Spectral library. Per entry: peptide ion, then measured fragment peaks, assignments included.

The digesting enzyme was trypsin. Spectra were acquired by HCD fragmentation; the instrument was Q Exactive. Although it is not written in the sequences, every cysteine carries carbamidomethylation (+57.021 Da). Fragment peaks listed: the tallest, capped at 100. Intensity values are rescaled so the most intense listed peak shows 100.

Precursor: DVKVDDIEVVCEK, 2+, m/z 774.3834
BEGIN PEAKS
- 110.071: 1.6
- 120.081: 2.6
- 129.102: 100.0 <y1-H2O>
- 130.086: 4.5 <y1-NH3>
- 133.043: 2.0 <imm(C(cam))>
- 136.075: 4.8
- 147.113: 8.8 <y1>
- 169.097: 2.0
- 175.118: 4.1
- 183.149: 6.4
- 185.165: 3.9
- 187.107: 19.2 <a2>
- 187.144: 12.8
- 199.071: 2.0
- 199.180: 2.4
- 201.123: 3.8 <int(DI-CO)>
- 205.064: 1.6
- 210.160: 1.8
- 211.144: 1.8
- 213.159: 5.7
- 215.102: 4.3 <b2>
- 215.138: 4.1 <int(IE-CO)>
- 227.175: 1.5
- 228.170: 6.3 <int(VK)>
- 229.118: 3.1 <int(DI)>
- 231.097: 1.4
- 238.155: 1.3
- 240.134: 2.6
- 242.149: 1.8
- 243.133: 2.9 <int(IE)>
- 256.165: 2.9
- 258.144: 6.6 <y2-H2O>
- 262.085: 3.5 <int(CE-CO)>
- 268.165: 1.6
- 276.155: 6.8 <y2>
- 290.080: 4.4 <int(CE)>
- 296.160: 1.9
- 312.155: 1.3
- 312.228: 1.4
- 325.186: 3.5 <b3-H2O>
- 326.171: 1.4 <b3-NH3>
- 327.239: 1.5 <int(VKV)>
- 330.129: 2.9 <int(VDD)>
- 330.165: 3.3
- 342.202: 1.4 <int(IEV)>
- 343.197: 7.0 <b3>
- 344.145: 2.5 <int(DDI)>
- 355.233: 2.5
- 358.161: 1.5 <int(DIE)>
- 389.148: 1.8 <int(VCE)>
- 397.208: 1.3
- 409.120: 1.7
- 414.270: 1.6 <a4>
- 418.174: 1.9 <y3-H2O>
- 419.158: 1.7 <y3-NH3>
- 424.254: 5.5 <b4-H2O>
- 429.234: 1.3
- 436.185: 32.1 <y3>
- 442.265: 15.8 <b4>
- 443.214: 1.5 <int(VDDI)>
- 457.227: 2.1 <int(DIEV)>
- 458.224: 2.6 <int(KVDD)>
- 473.187: 6.3 <int(DDIE)>
- 535.253: 20.5 <y4>
- 543.361: 2.5
- 557.293: 4.1 <b5>
- 571.306: 2.9
- 572.255: 8.6
- 591.311: 1.6
- 634.321: 9.0 <y5>
- 642.429: 2.1
- 658.821: 1.9 <y11-NH3(2+)>
- 667.335: 19.8 <y11(2+)>
- 671.323: 6.3
- 700.351: 1.5
- 716.871: 3.7 <y12(2+)>
- 763.363: 10.4 <y6>
- 765.869: 1.8 <p-NH3(2+)>
- 777.373: 1.6
- 799.418: 3.9
- 815.462: 1.5
- 830.506: 2.5
- 842.455: 1.8
- 876.448: 8.0 <y7>
- 898.489: 2.5
- 905.435: 1.6
- 906.433: 3.7
- 914.442: 3.6 <b8>
- 945.534: 4.0
- 961.499: 2.2
- 989.499: 1.7
- 991.474: 7.6 <y8>
- 1013.518: 2.5 <b9>
- 1040.560: 4.6
- 1106.502: 32.5 <y9>
- 1112.578: 2.3 <b10>
- 1159.667: 8.4
- 1160.669: 11.8
- 1205.570: 26.5 <y10>
- 1333.668: 4.1 <y11>
END PEAKS
Estimated probability: 0.99

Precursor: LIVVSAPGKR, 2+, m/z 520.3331
BEGIN PEAKS
- 72.081: 19.9 <imm(V)>
- 74.061: 1.3
- 84.081: 4.6 <imm(K-NH3)>
- 86.097: 100.0 <imm(L/I)>
- 90.388: 1.5
- 101.071: 1.1
- 102.055: 1.1
- 110.071: 1.3
- 112.087: 1.4 <imm(R-NH3)>
- 120.081: 2.6
- 129.102: 5.2
- 130.086: 1.1
- 136.075: 32.1
- 147.112: 2.0
- 158.092: 1.6 <y1-NH3>
- 171.149: 16.7 <int(VV-CO)>
- 175.119: 23.5 <y1>
- 185.164: 4.2 <int(IV-CO)>
- 187.107: 1.3 <int(VS)>
- 187.144: 1.7
- 199.144: 7.4 <int(VV)>
- 199.180: 62.9 <a2>
- 201.123: 1.3
- 203.102: 1.5
- 207.112: 1.5
- 213.086: 1.1
- 213.159: 4.1 <int(IV)>
- 227.175: 54.3 <b2>
- 229.118: 1.3
- 229.147: 2.1
- 231.097: 2.0
- 237.122: 1.2
- 244.165: 1.7
- 249.159: 18.5
- 268.165: 1.4 <int(VVS-H2O)>
- 273.119: 1.2
- 277.154: 3.8
- 281.221: 1.3
- 283.175: 3.3 <int(PGK)>
- 286.175: 1.2 <int(VVS)>
- 308.182: 2.3 <y6(2+)>
- 326.243: 11.0 <b3>
- 357.715: 5.3 <y7(2+)>
- 360.139: 1.5
- 399.224: 1.0
- 403.228: 2.2
- 407.249: 6.3 <y8(2+)>
- 425.311: 1.1 <b4>
- 440.260: 4.1 <y4-NH3>
- 454.210: 1.4
- 457.287: 11.6 <y4>
- 463.791: 1.9 <y9(2+)>
- 500.281: 1.6
- 528.325: 6.5 <y5>
- 532.272: 3.6
- 615.356: 37.1 <y6>
- 661.314: 3.4
- 697.399: 1.3 <y7-NH3>
- 714.424: 25.1 <y7>
- 718.332: 1.0
- 762.361: 16.4
- 772.344: 1.0
- 813.492: 33.1 <y8>
- 907.410: 1.4
- 908.414: 1.5
- 925.425: 4.1
END PEAKS
Estimated probability: 0.99